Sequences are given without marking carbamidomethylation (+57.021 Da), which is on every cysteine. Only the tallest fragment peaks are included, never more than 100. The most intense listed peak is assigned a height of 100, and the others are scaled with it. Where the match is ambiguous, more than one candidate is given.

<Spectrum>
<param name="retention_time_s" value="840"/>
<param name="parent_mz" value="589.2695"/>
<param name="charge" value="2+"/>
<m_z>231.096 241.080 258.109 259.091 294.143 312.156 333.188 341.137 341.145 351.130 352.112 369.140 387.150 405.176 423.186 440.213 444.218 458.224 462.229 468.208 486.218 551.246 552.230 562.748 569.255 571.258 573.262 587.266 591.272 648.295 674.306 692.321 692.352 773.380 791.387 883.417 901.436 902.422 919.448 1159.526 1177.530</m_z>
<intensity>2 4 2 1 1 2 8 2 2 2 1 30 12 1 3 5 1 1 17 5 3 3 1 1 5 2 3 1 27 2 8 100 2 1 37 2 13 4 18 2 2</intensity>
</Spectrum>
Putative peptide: EEQVTEESAR
Confidence in the match: 99%
PTMs: none
Molecular formula: C46H76N14O22
Monoisotopic mass: 1176.5259 Da
Precursor mass error: -1.2 ppm
Matched intensity: 90%
Bond coverage: 6 of 9
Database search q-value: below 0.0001
Protein match: Threonine--tRNA ligase (thrS, B8GZS7)
Residues: 396-405
Measured neutral mass: 1176.524 Da
Labelled peaks: 692.321 y6; 791.387 y7; 369.140 b3-H2O; 591.272 y5; 919.448 y8; 462.229 y4; 901.436 y8-H2O; 387.150 b3; 333.188 y3; 674.306 y6-H2O; 569.255 b5-H2O; 468.208 b4-H2O; 241.080 b2-H2O; 902.422 y8-NH3; 573.262 y5-H2O; 486.218 b4; 258.109 int EQ; 1177.530 precursor; 231.096 a2; 773.380 y7-H2O; 444.218 y4-H2O; 458.224 a4; 259.091 b2; 587.266 b5

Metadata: Derived from Caulobacter vibrioides NA1000. Recorded for this sample: strain: NA1000; material: whole cells. enzyme=trypsin. Which instrument? timsTOF Pro.